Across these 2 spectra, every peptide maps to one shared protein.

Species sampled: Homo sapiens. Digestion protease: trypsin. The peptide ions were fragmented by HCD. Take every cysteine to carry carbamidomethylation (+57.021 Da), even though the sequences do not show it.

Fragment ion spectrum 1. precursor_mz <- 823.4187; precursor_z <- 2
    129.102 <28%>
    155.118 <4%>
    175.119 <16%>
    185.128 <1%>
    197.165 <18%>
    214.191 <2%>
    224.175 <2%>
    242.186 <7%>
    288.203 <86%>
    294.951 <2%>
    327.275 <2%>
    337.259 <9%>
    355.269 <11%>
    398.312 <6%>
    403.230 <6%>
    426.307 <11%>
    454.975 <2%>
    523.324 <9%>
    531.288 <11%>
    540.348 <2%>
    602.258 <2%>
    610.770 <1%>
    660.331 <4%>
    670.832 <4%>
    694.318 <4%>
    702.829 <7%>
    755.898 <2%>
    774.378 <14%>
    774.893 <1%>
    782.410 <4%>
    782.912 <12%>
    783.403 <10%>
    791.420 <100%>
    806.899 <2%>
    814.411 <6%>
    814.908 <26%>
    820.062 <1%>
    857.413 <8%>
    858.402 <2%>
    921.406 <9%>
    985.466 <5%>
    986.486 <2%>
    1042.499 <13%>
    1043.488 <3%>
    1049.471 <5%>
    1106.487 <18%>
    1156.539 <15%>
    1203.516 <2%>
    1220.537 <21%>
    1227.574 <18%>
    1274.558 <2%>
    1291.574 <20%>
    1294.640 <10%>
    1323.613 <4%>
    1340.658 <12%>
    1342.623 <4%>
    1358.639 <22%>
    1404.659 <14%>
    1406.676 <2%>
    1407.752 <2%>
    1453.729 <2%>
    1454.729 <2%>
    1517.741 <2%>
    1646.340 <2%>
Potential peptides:
#1 KILANGQM(+15.99)NEQDIR: 99%
Ion assignments:
    129.102 <28%> = ?
    155.118 <4%> = ?
    175.119 <16%> = y1
    185.128 <1%> = int(LA)
    197.165 <18%> = ?
    214.191 <2%> = a2
    224.175 <2%> = b2-H2O
    242.186 <7%> = b2
    288.203 <86%> = y2
    294.951 <2%> = ?
    327.275 <2%> = a3
    337.259 <9%> = b3-H2O
    355.269 <11%> = b3
    398.312 <6%> = a4
    403.230 <6%> = y3
    426.307 <11%> = b4
    454.975 <2%> = ?
    523.324 <9%> = b5-NH3
    531.288 <11%> = y4
    540.348 <2%> = b5
    602.258 <2%> = y10-NH3^2
    610.770 <1%> = y10^2
    660.331 <4%> = y5
    670.832 <4%> = y12-CH4SO^2
    694.318 <4%> = y12-NH3^2
    702.829 <7%> = y12^2
    755.898 <2%> = ?
    774.378 <14%> = y6
    774.893 <1%> = ?
    782.410 <4%> = ?
    782.912 <12%> = ?
    783.403 <10%> = ?
    791.420 <100%> = prec-CH4SO^2
    806.899 <2%> = ?
    814.411 <6%> = prec-H2O^2
    814.908 <26%> = prec-NH3^2
    820.062 <1%> = ?
    857.413 <8%> = y7-CH4SO
    858.402 <2%> = ?
    921.406 <9%> = y7
    985.466 <5%> = y8-CH4SO
    986.486 <2%> = ?
    1042.499 <13%> = ?
    1043.488 <3%> = ?
    1049.471 <5%> = y8
    1106.487 <18%> = y9
    1156.539 <15%> = y10-CH4SO
    1203.516 <2%> = y10-NH3
    1220.537 <21%> = y10
    1227.574 <18%> = y11-CH4SO
    1274.558 <2%> = y11-NH3
    1291.574 <20%> = y11
    1294.640 <10%> = b12-CH4SO
    1323.613 <4%> = ?
    1340.658 <12%> = y12-CH4SO
    1342.623 <4%> = ?
    1358.639 <22%> = b12
    1404.659 <14%> = y12
    1406.676 <2%> = ?
    1407.752 <2%> = ?
    1453.729 <2%> = b13-H2O
    1454.729 <2%> = b13-H2O M+1
    1517.741 <2%> = y13
    1646.340 <2%> = ?

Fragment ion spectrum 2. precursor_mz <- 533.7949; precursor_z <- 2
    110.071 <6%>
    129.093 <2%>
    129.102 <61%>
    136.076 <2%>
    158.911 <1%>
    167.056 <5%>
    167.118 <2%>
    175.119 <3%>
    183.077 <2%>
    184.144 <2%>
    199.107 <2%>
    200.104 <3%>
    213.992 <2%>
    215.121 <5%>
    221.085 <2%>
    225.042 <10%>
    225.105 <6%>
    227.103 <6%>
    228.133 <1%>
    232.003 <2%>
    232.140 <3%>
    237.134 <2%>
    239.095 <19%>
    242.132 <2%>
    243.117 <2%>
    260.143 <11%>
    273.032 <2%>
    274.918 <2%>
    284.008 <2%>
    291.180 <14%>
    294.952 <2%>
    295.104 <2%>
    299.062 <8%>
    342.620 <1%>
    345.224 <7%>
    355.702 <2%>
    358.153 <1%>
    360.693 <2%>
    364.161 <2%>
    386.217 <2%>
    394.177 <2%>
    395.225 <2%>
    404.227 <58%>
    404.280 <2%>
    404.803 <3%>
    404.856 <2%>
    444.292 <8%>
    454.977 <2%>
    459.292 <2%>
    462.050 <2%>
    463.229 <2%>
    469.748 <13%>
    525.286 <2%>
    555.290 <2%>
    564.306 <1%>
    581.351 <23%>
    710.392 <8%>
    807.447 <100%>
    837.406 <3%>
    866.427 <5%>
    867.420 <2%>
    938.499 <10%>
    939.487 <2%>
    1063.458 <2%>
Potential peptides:
#1 KMPEHVLGR: 99%
Ion assignments:
    110.071 <6%> = immonium H
    129.093 <2%> = ?
    129.102 <61%> = ?
    136.076 <2%> = ?
    158.911 <1%> = ?
    167.056 <5%> = ?
    167.118 <2%> = ?
    175.119 <3%> = y1
    183.077 <2%> = ?
    184.144 <2%> = ?
    199.107 <2%> = int(PE-CO)
    200.104 <3%> = ?
    213.992 <2%> = ?
    215.121 <5%> = ?
    221.085 <2%> = ?
    225.042 <10%> = ?
    225.105 <6%> = ?
    227.103 <6%> = int(PE)
    228.133 <1%> = ?
    232.003 <2%> = ?
    232.140 <3%> = y2
    237.134 <2%> = int(HV)
    239.095 <19%> = ?
    242.132 <2%> = b2-H2O
    243.117 <2%> = b2-NH3
    260.143 <11%> = b2
    273.032 <2%> = ?
    274.918 <2%> = ?
    284.008 <2%> = ?
    291.180 <14%> = y5^2
    294.952 <2%> = ?
    295.104 <2%> = ?
    299.062 <8%> = ?
    342.620 <1%> = ?
    345.224 <7%> = y3
    355.702 <2%> = y6^2
    358.153 <1%> = ?
    360.693 <2%> = ?
    364.161 <2%> = int(PEH)
    386.217 <2%> = ?
    394.177 <2%> = ?
    395.225 <2%> = y7-H2O^2
    404.227 <58%> = y7^2
    404.280 <2%> = ?
    404.803 <3%> = ?
    404.856 <2%> = ?
    444.292 <8%> = y4
    454.977 <2%> = ?
    459.292 <2%> = ?
    462.050 <2%> = ?
    463.229 <2%> = int(PEHV)
    469.748 <13%> = y8^2
    525.286 <2%> = prec-NH3^2
    555.290 <2%> = ?
    564.306 <1%> = ?
    581.351 <23%> = y5
    710.392 <8%> = y6
    807.447 <100%> = y7
    837.406 <3%> = ?
    866.427 <5%> = ?
    867.420 <2%> = ?
    938.499 <10%> = ?
    939.487 <2%> = ?
    1063.458 <2%> = ?

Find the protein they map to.
Dual specificity mitogen-activated protein kinase kinase 5 (MAP2K5, Q13163).

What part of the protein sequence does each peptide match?
KILANGQMNEQDIR (154-167), KMPEHVLGR (254-262).

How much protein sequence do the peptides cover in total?
Residue count: 23 covered of 448 total (5%).